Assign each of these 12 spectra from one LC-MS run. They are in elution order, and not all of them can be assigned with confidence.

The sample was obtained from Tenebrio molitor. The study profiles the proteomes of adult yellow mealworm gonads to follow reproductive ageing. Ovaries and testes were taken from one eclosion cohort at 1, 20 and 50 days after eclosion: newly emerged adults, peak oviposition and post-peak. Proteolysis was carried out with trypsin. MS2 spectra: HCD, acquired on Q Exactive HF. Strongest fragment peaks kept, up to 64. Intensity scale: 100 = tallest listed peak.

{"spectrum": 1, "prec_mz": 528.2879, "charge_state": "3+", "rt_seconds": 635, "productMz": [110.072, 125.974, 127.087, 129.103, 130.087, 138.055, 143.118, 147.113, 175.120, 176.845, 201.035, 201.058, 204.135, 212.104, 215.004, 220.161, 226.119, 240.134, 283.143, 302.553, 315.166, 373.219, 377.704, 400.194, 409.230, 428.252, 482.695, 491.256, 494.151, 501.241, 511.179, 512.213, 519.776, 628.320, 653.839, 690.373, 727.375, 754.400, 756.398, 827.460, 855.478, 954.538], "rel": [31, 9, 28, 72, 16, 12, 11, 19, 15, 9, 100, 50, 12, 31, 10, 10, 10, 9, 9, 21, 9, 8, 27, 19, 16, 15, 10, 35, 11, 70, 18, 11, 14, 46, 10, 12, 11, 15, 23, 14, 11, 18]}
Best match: TTSRPVNVVHSTQR as its M+1 isotope (fairly confident)
Calculated mass: 1580.8383 Da
What each peak is: 175.12 (y1) | 491.26 (y4) | 628.32 (y5) | 727.38 (y6) | 690.37 (y12++) | 756.40 (b7) | 855.48 (b8) | 954.54 (b9) | 110.07 (imm H)

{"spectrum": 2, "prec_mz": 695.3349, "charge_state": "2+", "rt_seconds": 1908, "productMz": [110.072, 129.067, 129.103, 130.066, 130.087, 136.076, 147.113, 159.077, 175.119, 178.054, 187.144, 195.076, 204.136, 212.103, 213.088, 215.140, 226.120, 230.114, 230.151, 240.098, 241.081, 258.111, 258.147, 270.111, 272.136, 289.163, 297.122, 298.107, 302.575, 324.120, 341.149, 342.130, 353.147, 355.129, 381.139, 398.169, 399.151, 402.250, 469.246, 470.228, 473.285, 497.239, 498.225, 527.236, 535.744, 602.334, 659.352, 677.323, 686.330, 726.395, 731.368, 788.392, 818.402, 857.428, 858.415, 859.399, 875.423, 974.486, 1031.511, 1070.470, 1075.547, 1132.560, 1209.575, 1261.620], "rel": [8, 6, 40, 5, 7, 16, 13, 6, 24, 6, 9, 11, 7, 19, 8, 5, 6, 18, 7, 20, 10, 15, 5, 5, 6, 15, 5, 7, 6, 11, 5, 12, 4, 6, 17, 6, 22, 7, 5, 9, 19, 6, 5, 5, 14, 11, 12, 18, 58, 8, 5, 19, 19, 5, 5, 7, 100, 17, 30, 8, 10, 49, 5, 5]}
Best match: QETGVSEE[+57.0215]AINR (tentative); or QETGVSE[+57.0215]EAINR (doubtful)
What each peak is (top candidate): 175.12 (y1) | 289.16 (y2) | 402.25 (y3) | 473.29 (y4) | 659.35 (y5) | 788.39 (y6) | 875.42 (y7) | 974.49 (y8) | 1031.51 (y9) | 1132.56 (y10) | 1261.62 (y11) | 258.11 (b2) | 272.14 (y2-NH3) | 240.10 (b2-H2O) | 241.08 (b2-NH3) | 341.15 (b3-H2O) | 342.13 (b3-NH3) | 398.17 (b4-H2O) | 399.15 (b4-NH3) | 497.24 (b5-H2O) | 498.23 (b5-NH3) | 230.11 (a2) | 686.33 (precursor-H2O++) | 159.08 (int(TG)) | 258.15 (int(TGV))

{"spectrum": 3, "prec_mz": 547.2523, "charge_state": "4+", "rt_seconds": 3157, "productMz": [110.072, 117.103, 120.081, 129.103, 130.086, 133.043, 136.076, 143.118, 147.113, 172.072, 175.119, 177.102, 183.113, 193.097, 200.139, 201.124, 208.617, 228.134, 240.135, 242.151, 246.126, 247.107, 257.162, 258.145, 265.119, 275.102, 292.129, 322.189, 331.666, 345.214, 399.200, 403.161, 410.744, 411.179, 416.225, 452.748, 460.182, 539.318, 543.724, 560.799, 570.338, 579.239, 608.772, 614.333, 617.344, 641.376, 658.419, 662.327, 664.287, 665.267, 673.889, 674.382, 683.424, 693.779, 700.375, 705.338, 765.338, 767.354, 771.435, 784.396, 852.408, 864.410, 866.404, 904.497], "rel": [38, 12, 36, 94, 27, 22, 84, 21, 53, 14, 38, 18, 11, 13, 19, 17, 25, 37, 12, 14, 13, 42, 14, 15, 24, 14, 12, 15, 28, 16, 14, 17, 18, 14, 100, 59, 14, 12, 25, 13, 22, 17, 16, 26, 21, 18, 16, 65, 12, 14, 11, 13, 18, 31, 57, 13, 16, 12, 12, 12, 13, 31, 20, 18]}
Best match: GSDHFHGAYNAGDGVGGGLPGSR as its M+1 isotope (fairly confident)
Calculated mass: 2183.9733 Da
What each peak is: 175.12 (y1) | 416.23 (y4) | 208.62 (y4++) | 700.38 (y8) | 543.72 (b10++) | 579.24 (b11++) | 665.27 (b13++) | 693.78 (b14++) | 399.20 (y4-NH3) | 172.07 (int(GGG)) | 228.13 (int(GGL)) | 292.13 (int(GAY)) | 110.07 (imm H) | 120.08 (imm F) | 136.08 (imm Y)

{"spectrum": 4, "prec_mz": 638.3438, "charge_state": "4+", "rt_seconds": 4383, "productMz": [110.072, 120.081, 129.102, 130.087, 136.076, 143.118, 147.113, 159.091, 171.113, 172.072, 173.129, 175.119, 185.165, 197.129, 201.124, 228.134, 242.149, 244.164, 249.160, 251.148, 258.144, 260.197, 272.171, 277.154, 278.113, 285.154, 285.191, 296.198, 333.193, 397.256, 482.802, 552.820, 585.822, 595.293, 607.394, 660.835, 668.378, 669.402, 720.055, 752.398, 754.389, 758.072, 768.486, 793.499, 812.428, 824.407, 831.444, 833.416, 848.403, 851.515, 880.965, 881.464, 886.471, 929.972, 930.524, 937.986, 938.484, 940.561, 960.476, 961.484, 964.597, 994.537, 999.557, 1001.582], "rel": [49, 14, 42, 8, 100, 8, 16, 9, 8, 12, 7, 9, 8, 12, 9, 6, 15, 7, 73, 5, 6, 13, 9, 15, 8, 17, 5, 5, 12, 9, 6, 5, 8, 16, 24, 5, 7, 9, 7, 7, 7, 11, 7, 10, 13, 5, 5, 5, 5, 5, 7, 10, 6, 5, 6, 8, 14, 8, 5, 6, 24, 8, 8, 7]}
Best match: LYNGILNHVQEHEAHSVPLHLK as its M+2 isotope (fairly confident)
Calculated mass: 2547.3346 Da
What each peak is: 147.11 (y1) | 260.20 (y2) | 397.26 (y3) | 607.39 (y5) | 793.50 (y7) | 1001.58 (y9) | 812.43 (y14++) | 880.97 (y15++) | 937.99 (y16++) | 994.54 (y17++) | 720.06 (y19+++) | 758.07 (y20+++) | 277.15 (b2) | 129.10 (y1-H2O) | 130.09 (y1-NH3) | 754.39 (y13-NH3++) | 249.16 (a2) | 143.12 (int(GI-CO)) | 171.11 (int(GI)) | 172.07 (int(NG)) | 197.13 (int(VP)) | 228.13 (int(LN)) | 251.15 (int(LH)) | 278.11 (int(YN)) | 285.15 (int(NGI)) | 110.07 (imm H) | 136.08 (imm Y) | 881.46 (y15++ isotope) | 938.48 (y16++ isotope)

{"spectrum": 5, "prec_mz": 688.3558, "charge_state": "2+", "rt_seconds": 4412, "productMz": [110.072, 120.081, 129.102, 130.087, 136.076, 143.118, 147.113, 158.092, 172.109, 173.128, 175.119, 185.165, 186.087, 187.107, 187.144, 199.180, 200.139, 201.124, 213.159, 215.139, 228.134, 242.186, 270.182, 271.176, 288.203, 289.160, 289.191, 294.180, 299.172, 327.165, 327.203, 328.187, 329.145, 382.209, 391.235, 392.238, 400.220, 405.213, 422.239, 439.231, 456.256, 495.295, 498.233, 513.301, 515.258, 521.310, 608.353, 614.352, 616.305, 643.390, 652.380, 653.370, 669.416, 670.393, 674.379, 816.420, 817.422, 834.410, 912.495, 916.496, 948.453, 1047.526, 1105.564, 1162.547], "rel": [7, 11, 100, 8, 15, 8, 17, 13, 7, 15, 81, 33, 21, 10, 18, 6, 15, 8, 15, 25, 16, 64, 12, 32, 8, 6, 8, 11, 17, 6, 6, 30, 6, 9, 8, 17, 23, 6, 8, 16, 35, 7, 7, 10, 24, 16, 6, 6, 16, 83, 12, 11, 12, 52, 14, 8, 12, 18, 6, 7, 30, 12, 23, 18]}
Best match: LVDVNFATPENR as its M+1 isotope (confident)
Calculated mass: 1373.6939 Da
What each peak is: 175.12 (y1) | 289.16 (y2) | 515.26 (y4) | 616.31 (y5) | 834.41 (y7) | 948.45 (y8) | 1047.53 (y9) | 1162.55 (y10) | 213.16 (b2) | 328.19 (b3) | 158.09 (y1-NH3) | 498.23 (y4-NH3) | 185.17 (a2) | 329.15 (int(DVN)) | 120.08 (imm F)

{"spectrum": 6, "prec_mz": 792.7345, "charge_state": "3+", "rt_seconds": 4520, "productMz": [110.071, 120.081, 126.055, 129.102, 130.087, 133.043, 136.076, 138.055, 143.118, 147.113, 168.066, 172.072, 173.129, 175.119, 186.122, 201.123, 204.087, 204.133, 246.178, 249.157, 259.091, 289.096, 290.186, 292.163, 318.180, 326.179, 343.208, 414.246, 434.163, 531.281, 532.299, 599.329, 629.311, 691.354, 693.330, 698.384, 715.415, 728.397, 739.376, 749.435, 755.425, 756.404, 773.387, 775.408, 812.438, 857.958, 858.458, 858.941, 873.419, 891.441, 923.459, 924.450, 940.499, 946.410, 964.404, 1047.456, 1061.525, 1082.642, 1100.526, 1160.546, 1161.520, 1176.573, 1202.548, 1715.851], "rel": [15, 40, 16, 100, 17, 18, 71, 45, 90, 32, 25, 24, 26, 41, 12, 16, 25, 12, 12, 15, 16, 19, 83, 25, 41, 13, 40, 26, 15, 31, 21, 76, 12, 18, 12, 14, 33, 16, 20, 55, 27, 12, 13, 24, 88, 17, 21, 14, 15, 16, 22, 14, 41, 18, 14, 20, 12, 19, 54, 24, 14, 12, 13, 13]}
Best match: EEIKEVYLGNVC[+57.0215]QGGVGQAPAR as its M+2 isotope (fairly confident)
Calculated mass: 2373.1747 Da
What each peak is: 175.12 (y1) | 343.21 (y3) | 414.25 (y4) | 599.33 (y6) | 698.38 (y7) | 755.43 (y8) | 812.44 (y9) | 940.50 (y10) | 1100.53 (y11) | 259.09 (b2) | 629.31 (b5) | 728.40 (b6) | 891.44 (b7) | 531.28 (b9++) | 326.18 (y3-NH3) | 923.46 (y10-NH3) | 873.42 (b7-H2O) | 133.04 (imm C(cam)) | 136.08 (imm Y)

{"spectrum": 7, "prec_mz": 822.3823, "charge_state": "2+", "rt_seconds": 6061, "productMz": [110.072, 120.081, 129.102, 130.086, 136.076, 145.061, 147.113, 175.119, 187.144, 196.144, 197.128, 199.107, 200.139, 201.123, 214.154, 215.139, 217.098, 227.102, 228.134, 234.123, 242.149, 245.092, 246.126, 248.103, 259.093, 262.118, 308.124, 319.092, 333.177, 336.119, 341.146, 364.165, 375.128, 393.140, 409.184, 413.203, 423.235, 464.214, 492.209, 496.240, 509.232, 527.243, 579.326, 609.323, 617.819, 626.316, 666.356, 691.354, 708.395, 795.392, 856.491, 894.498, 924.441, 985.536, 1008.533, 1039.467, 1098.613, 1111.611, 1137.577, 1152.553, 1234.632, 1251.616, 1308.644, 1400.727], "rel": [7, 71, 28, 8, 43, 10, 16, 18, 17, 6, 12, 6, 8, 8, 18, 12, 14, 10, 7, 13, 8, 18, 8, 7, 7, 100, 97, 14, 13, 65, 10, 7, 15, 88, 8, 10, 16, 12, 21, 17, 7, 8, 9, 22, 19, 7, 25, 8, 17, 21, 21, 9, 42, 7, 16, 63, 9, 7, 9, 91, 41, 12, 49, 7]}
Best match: [+57.0215]-DYGVLDEESGVTFR (tentative); or D[+57.0215]YGVLDEESGVTFR (doubtful)
What each peak is (top candidate): 175.12 (y1) | 423.24 (y3) | 579.33 (y5) | 666.36 (y6) | 795.39 (y7) | 924.44 (y8) | 1039.47 (y9) | 1152.55 (y10) | 1251.62 (y11) | 626.32 (y11++) | 1308.64 (y12) | 336.12 (b2) | 393.14 (b3) | 492.21 (b4) | 375.13 (b3-H2O) | 145.06 (a1) | 308.12 (a2) | 464.21 (a4) | 201.12 (int(VT)) | 259.09 (int(EE)) | 120.08 (imm F) | 136.08 (imm Y)

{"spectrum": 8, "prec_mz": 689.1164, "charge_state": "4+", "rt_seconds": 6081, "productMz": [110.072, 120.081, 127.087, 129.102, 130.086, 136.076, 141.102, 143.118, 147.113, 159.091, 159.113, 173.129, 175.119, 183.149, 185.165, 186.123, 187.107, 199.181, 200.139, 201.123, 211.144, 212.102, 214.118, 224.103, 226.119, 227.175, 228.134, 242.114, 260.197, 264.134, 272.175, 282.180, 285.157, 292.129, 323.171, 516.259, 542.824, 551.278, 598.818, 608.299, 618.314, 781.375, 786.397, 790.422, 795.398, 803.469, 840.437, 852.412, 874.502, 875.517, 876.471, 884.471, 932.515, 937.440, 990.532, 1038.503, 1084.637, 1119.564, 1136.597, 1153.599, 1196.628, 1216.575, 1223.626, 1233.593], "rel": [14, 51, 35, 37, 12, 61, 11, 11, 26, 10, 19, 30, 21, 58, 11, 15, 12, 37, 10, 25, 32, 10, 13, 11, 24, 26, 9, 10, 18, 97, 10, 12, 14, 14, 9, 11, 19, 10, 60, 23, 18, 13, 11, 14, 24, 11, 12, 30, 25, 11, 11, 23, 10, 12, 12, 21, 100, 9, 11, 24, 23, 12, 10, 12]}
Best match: QTFRPLNFDNIPLPSTGGHVTAEIK as its M+1 isotope (tentative)
What each peak is: 147.11 (y1) | 260.20 (y2) | 1196.63 (y12) | 598.82 (y12++) | 1119.56 (b9) | 1233.59 (b10) | 129.10 (y1-H2O) | 130.09 (y1-NH3) | 212.10 (b2-H2O) | 516.26 (b4-NH3) | 840.44 (b7-NH3) | 551.28 (b9-H2O++) | 1216.58 (b10-NH3) | 608.30 (b10-H2O++) | 110.07 (imm H) | 120.08 (imm F)

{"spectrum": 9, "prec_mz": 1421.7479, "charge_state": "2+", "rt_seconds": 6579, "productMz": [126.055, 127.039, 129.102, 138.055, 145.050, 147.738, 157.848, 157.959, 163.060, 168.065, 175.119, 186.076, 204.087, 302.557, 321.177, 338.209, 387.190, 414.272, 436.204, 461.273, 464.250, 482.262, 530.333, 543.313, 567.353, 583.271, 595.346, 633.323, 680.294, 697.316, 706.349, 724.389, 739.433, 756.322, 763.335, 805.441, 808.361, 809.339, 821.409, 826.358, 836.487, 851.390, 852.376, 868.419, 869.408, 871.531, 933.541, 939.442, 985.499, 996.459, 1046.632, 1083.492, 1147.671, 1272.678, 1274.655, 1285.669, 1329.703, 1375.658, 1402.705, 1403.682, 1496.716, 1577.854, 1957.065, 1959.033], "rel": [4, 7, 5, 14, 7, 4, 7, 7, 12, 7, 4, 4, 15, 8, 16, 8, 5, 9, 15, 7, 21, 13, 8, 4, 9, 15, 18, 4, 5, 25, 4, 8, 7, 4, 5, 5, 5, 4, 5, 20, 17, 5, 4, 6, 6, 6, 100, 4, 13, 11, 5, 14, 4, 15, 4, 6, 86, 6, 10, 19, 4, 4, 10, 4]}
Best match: LTN[+0.9840]GNTNGLPSPVTNDVTLPPPVEGPLK (leaning); or LTNGNTN[+0.9840]GLPSPVTNDVTLPPPVEGPLK (doubtful)
What each peak is (top candidate): 414.27 (y4) | 543.31 (y5) | 739.43 (y7) | 836.49 (y8) | 933.54 (y9) | 1046.63 (y10) | 1147.67 (y11) | 1957.07 (y19) | 387.19 (b4) | 129.10 (y1-H2O) | 756.32 (b8-NH3) | 868.42 (b9-H2O) | 869.41 (b9-NH3) | 482.26 (int(PSPVT))

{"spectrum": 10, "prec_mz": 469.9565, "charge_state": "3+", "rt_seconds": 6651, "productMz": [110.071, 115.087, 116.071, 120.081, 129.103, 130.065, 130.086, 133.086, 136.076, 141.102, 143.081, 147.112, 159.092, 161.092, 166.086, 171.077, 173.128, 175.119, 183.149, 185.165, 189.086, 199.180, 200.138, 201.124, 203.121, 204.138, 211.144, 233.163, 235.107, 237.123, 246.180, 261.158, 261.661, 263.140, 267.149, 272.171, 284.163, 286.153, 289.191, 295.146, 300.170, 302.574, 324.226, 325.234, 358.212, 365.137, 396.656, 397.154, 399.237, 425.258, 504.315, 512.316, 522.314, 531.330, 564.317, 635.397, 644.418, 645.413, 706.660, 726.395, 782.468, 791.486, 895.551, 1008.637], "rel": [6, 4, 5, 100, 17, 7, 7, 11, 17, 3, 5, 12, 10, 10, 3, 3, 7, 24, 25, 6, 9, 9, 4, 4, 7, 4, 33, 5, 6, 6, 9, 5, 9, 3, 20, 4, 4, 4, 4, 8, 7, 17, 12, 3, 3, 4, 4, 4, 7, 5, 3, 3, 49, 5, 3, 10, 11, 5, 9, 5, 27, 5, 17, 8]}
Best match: TSLPLIFLPLHR as its M+1 isotope (confident)
Calculated mass: 1405.8446 Da
What each peak is: 175.12 (y1) | 425.26 (y3) | 522.31 (y4) | 261.66 (y4++) | 635.40 (y5) | 782.47 (y6) | 895.55 (y7) | 1008.64 (y8) | 189.09 (b2) | 171.08 (b2-H2O) | 284.16 (b3-H2O) | 161.09 (a2) | 173.13 (int(SL-CO)) | 183.15 (int(LP-CO)) | 201.12 (int(SL)) | 211.14 (int(LP)) | 233.16 (int(IF-CO)) | 261.16 (int(IF)) | 324.23 (int(LPL)) | 358.21 (int(FLP)) | 110.07 (imm H) | 120.08 (imm F)

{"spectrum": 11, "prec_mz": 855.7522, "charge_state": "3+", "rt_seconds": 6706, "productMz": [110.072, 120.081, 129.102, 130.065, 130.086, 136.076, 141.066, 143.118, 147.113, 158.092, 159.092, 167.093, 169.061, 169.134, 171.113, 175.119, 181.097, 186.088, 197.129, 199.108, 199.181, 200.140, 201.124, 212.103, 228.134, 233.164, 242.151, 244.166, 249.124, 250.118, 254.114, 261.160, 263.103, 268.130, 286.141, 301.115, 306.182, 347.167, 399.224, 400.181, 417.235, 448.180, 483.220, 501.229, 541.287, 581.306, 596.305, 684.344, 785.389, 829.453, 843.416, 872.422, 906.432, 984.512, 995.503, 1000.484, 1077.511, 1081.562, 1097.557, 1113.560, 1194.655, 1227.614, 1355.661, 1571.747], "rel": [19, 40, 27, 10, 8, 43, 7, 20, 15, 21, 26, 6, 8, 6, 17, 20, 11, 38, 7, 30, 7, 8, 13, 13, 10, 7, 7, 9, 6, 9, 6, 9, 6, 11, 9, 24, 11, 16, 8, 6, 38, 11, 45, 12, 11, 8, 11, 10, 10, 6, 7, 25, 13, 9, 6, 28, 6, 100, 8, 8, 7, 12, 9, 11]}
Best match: NADFLATFLSEQNIQSTSIHGDR as its M+1 isotope (confident)
Calculated mass: 2563.2303 Da
What each peak is: 175.12 (y1) | 347.17 (y3) | 684.34 (y6) | 785.39 (y7) | 872.42 (y8) | 1000.48 (y9) | 1113.56 (y10) | 1227.61 (y11) | 1355.66 (y12) | 1571.75 (y14) | 186.09 (b2) | 301.12 (b3) | 448.18 (b4) | 169.06 (b2-NH3) | 158.09 (a2) | 110.07 (imm H) | 120.08 (imm F)

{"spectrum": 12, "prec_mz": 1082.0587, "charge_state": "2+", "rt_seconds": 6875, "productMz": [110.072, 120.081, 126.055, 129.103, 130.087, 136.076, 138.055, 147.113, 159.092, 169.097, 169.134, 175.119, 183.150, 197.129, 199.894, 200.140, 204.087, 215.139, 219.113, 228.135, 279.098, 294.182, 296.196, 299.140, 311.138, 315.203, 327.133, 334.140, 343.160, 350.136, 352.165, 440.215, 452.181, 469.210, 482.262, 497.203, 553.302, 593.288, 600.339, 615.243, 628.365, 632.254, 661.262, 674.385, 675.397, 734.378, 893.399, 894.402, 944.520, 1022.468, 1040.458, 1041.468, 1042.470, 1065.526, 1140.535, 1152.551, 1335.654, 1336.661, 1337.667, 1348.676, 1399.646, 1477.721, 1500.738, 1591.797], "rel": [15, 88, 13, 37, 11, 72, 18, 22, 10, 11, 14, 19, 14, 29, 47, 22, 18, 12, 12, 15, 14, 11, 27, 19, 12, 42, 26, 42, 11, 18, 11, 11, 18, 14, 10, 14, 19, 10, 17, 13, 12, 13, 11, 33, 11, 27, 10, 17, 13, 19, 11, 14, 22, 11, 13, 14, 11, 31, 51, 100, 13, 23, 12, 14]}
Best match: LTVADALEPVSFEDGETIVR as its M+2 isotope (fairly confident)
Calculated mass: 2160.0950 Da
What each peak is: 175.12 (y1) | 674.39 (y6) | 1065.53 (y9) | 1152.55 (y10) | 1348.68 (y12) | 1477.72 (y13) | 215.14 (b2) | 600.34 (y5-NH3) | 197.13 (b2-H2O) | 296.20 (b3-H2O) | 482.26 (b5-H2O) | 553.30 (b6-H2O) | 120.08 (imm F)